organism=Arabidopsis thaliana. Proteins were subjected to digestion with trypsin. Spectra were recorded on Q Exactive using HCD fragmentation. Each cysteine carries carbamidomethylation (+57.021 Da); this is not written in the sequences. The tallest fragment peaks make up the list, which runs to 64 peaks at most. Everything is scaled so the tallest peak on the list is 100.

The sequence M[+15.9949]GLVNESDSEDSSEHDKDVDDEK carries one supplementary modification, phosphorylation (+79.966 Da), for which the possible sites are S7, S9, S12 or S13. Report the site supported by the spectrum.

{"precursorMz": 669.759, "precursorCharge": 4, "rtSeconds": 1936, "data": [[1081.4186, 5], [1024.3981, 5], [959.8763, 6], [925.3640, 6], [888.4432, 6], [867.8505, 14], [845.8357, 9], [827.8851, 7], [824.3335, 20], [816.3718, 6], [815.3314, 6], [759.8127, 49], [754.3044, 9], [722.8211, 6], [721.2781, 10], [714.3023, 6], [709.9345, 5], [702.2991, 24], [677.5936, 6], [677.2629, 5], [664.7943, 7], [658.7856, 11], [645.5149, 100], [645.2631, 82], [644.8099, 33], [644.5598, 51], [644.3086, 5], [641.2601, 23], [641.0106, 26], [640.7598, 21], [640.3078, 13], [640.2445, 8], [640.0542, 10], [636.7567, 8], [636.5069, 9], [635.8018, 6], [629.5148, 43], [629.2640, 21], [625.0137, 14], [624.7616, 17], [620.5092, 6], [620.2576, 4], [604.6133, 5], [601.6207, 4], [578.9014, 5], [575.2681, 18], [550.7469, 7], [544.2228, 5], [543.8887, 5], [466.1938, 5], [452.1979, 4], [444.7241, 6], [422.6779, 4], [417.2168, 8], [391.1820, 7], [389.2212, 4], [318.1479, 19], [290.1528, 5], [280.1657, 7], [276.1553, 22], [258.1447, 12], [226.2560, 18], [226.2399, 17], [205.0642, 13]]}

When tested against y15+++ at 578.9014, y15++ at 867.8505 and y16++ at 925.3640, the placement at S7 holds and the placement at S9 does not. Placement on S7 fits y13++ at 759.8127, y14++ at 824.3335 and y15++ at 867.8505; placement on S12 does not. y13++ at 759.8127, y14++ at 824.3335 and y15++ at 867.8505 can be explained by S7 but not by S13. Position of the modification: S7. Written out: M[+15.9949]GLVNES[+79.9663]DSEDSSEHDKDVDDEK.

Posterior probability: 99%
Peak identities: b2 = 205.0642 | y2-H2O = 258.1447 | y2 = 276.1553 | a3 = 290.1528 | b3 = 318.1479 | a4 = 389.2212 | y3 = 391.1820 | b4 = 417.2168 | y9++ = 550.7469 | y15+++ = 578.9014 | precursor-H3PO4++++ = 645.2631 | precursor-H3PO4++++ 13C = 645.5149 | y11++ = 658.7856 | y12++ = 702.2991 | y13++ = 759.8127 | y14-H2O++ = 815.3314 | y14++ = 824.3335 | y15++ = 867.8505 | y16++ = 925.3640 | y17-H3PO4++ = 959.8763 | y18-H3PO4++ = 1024.3981 | y19-H3PO4++ = 1081.4186